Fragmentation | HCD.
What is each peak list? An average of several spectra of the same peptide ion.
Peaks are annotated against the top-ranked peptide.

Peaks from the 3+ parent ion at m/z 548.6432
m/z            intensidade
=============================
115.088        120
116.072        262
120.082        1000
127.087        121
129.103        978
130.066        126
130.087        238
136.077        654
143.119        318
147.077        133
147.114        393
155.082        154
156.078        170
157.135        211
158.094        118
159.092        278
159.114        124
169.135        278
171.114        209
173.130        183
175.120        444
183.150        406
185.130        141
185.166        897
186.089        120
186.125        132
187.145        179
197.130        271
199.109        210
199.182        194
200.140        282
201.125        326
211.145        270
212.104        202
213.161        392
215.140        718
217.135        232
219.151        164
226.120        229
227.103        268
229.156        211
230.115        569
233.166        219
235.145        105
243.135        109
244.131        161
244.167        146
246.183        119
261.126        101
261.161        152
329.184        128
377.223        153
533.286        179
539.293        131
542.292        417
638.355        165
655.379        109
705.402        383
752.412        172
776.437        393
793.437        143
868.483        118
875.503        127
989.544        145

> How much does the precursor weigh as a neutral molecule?
Applying (m/z − 1.00728) × 3 yields 1642.908 Da.

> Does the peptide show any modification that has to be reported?
Nope.

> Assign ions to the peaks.
y1+ +K 147.114 | y2+ +V 246.183 | y3+ +M 377.223 | y6+ +NTL 705.402 | y7+ +A 776.437 | y8+ +V 875.503 | y9+ +N 989.544 | b2+ +IV 213.161 | b5+ +TNN 542.292 | b6+ +L 655.379 | b8+ +NV 868.483 | y1-H2O+ 129.103 | y1-NH3+ 130.087 | y2-NH3+ 229.156 | b6-NH3+ 638.355 | b7-NH3+ 752.412 | a2+ 185.166 | internal NTL 329.184

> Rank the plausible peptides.
IVTNNLNVANTLMVK
Certainty: almost certain

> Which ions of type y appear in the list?
y1, y2, y3, y6, y7, y8 and y9.

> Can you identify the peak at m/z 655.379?
The peak at m/z 655.379 belongs to b6+, i.e. the first 6 residues (IVTNNL), charge 1+.